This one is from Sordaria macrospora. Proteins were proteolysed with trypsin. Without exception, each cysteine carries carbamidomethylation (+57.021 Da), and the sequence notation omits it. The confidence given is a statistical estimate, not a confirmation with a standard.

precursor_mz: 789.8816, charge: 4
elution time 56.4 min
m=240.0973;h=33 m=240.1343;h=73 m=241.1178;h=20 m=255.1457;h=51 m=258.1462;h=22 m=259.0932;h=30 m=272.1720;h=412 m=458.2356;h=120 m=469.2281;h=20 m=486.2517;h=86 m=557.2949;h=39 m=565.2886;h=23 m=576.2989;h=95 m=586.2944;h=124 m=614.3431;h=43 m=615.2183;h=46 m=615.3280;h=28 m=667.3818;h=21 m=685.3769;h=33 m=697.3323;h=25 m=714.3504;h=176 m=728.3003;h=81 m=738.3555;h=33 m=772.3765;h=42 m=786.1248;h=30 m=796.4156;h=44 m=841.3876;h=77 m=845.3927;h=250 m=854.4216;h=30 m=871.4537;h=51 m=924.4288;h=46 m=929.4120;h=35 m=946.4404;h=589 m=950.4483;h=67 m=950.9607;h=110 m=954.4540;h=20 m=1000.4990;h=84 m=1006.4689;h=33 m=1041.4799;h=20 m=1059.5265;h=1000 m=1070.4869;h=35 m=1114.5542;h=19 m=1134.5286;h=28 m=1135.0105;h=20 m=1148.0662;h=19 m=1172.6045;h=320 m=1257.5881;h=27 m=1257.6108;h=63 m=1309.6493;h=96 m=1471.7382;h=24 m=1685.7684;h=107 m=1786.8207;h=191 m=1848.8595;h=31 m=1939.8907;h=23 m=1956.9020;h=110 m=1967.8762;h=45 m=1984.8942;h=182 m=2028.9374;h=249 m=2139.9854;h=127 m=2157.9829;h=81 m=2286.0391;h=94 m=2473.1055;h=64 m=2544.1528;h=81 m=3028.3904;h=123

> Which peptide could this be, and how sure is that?
KEEVKAWEQELTSCEHILTMQQGEPR
ID confidence: 99%

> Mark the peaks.
272.1720 y2, 458.2356 y4, 586.2944 y5, 714.3504 y6, 845.3927 y7, 946.4404 y8, 1059.5265 y9, 1172.6045 y10, 1309.6493 y11, 1685.7684 y14, 1786.8207 y15, 950.4483 y16++, 2028.9374 y17, 2286.0391 y19, 3028.3904 y25, 258.1462 b2, 486.2517 b4, 614.3431 b5, 685.3769 b6, 871.4537 b7, 1000.4990 b8, 1257.6108 b10, 1471.7382 b12, 924.4288 b15++, 1984.8942 b16, 255.1457 y2-NH3, 697.3323 y6-NH3, 929.4120 y8-NH3, 1006.4689 y17-NH3++, 2139.9854 y18-NH3, 1070.4869 y18-NH3++, 1134.5286 y19-H2O++, 1135.0105 y19-NH3++, 240.1343 b2-H2O, 241.1178 b2-NH3, 469.2281 b4-NH3, 667.3818 b6-H2O, 1967.8762 b16-NH3, 1148.0662 b19-NH3++, 1956.9020 a16, 259.0932 internal-EE

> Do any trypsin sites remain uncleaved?
It contains 2, located after K1 and K5.